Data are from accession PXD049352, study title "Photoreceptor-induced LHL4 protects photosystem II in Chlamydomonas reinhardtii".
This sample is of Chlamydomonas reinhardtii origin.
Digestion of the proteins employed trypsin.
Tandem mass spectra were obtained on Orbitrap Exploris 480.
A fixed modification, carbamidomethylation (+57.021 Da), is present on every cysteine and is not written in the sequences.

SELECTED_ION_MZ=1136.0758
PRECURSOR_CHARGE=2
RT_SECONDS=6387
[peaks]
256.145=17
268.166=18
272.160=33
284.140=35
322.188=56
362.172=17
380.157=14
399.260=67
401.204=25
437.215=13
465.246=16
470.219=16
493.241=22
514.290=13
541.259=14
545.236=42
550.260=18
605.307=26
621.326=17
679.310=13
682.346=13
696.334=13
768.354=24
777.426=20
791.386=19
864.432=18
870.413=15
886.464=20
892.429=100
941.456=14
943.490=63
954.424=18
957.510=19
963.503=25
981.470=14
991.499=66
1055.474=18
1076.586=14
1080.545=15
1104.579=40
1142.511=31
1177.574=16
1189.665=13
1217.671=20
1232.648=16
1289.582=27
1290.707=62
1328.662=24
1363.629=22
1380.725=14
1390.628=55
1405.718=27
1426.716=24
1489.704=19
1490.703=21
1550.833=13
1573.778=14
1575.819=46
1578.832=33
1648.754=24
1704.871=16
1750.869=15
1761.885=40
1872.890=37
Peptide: ANGGPLGEGLDPLHPGGAFDPLGL - high
Molecular formula: C102H155N27O32 | Monoisotopic mass: 2270.1331 Da | Mass error: +1.7 ppm | Matched intensity: 30% | Backbone bonds with an ion: 9 of 23 | Termini: one end was not made by the enzyme | Residues whose order the peaks leave open: A1-L6, G9-L10, P12-L13, P15-F19, P21-L24
Peak assignments: 268.17: GPL internal | 380.16: b5-NH3 | 399.26: y4 | 493.24: b6-NH3 | 514.29: y5 | 545.24: PGGAFD internal | 550.26: b7-NH3 | 679.31: b8-NH3 | 696.33: b8 | 943.49: y10 | 981.47: b11 | 1080.55: y11 | 1328.66: b14 | 1405.72: y14 | 1575.82: y16 | 1704.87: y17 | 1761.89: y18 | 1872.89: b20